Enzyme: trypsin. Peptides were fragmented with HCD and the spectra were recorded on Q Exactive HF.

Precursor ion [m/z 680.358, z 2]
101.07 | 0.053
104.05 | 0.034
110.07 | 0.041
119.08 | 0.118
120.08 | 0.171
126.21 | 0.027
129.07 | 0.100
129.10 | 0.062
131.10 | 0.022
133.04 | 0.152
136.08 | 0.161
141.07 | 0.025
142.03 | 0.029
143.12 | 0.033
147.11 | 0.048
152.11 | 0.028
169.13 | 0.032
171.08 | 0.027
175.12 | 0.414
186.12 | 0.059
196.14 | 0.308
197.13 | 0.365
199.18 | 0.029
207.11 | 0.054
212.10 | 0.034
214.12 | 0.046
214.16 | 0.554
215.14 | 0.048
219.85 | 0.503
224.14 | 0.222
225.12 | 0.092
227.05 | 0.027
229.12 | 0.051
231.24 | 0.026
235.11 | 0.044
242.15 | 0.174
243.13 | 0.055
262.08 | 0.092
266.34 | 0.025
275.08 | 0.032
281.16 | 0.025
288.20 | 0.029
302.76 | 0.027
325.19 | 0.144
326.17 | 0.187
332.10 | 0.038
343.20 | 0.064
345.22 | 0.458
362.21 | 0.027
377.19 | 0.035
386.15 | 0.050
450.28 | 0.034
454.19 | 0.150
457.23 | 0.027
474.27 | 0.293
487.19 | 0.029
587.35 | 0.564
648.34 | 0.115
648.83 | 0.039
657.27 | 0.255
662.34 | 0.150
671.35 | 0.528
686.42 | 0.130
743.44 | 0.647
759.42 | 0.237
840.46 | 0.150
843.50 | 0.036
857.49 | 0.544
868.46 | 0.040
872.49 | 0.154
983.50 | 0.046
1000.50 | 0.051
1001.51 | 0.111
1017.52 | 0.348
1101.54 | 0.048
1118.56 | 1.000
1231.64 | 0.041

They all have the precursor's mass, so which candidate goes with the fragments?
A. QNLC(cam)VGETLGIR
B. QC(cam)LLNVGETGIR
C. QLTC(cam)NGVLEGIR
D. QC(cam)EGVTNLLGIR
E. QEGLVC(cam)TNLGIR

Choice C, QLTC(cam)NGVLEGIR. Matched b and y ions per candidate: 4 for A, 4 for B, 13 for C, 4 for D and 4 for E.

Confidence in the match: confident
What each peak is:
  101.07 a1
  133.04 imm(C(cam))
  175.12 y1
  197.13 int LT-H2O
  214.16 a2
  215.14 int LT
  224.14 b2-H2O
  225.12 b2-NH3
  242.15 b2
  243.13 int LE
  262.08 int TC(cam)
  275.08 int C(cam)N
  288.20 y2
  325.19 b3-H2O
  326.17 b3-NH3
  332.10 int C(cam)NG
  343.20 b3
  345.22 y3
  474.27 y4
  587.35 y5
  657.27 b6-NH3
  671.35 prec-H2O 2+
  686.42 y6
  743.44 y7
  840.46 y8-NH3
  857.49 y8
  1000.50 y9-NH3
  1017.52 y9
  1101.54 y10-NH3
  1118.56 y10
  1231.64 y11